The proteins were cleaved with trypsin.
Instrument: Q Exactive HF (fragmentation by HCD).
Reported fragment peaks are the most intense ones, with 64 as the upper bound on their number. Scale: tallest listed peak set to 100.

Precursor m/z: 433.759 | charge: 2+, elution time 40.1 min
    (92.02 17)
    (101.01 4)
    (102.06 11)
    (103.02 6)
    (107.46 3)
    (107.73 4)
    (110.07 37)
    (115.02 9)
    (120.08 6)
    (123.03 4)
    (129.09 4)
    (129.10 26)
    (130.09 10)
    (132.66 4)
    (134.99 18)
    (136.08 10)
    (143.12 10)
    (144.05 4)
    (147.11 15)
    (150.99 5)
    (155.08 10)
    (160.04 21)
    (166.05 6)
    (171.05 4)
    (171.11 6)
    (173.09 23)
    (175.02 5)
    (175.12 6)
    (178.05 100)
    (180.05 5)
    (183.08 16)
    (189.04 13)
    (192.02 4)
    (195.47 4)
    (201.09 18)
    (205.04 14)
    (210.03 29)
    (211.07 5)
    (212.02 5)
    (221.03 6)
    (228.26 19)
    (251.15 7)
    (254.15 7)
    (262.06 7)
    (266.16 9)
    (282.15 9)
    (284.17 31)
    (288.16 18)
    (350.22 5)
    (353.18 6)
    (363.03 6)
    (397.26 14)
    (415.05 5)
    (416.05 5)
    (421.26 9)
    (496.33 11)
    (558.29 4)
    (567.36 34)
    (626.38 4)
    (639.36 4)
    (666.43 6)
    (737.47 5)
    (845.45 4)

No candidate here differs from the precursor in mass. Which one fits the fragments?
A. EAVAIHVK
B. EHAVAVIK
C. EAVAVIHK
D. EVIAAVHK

Chosen: C (EAVAVIHK). Series b and y, matched ions: 6 for A, 2 for B, 8 for C and 3 for D.

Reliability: confident
Ion assignments: 147.11 (y1) | 284.17 (y2) | 397.26 (y3) | 496.33 (y4) | 567.36 (y5) | 666.43 (y6) | 737.47 (y7) | 201.09 (b2) | 129.10 (y1-H2O) | 130.09 (y1-NH3) | 266.16 (y2-H2O) | 183.08 (b2-H2O) | 282.15 (b3-H2O) | 353.18 (b4-H2O) | 102.06 (a1) | 173.09 (a2) | 350.22 (internal VIH) | 421.26 (internal AVIH) | 110.07 (Imm-H)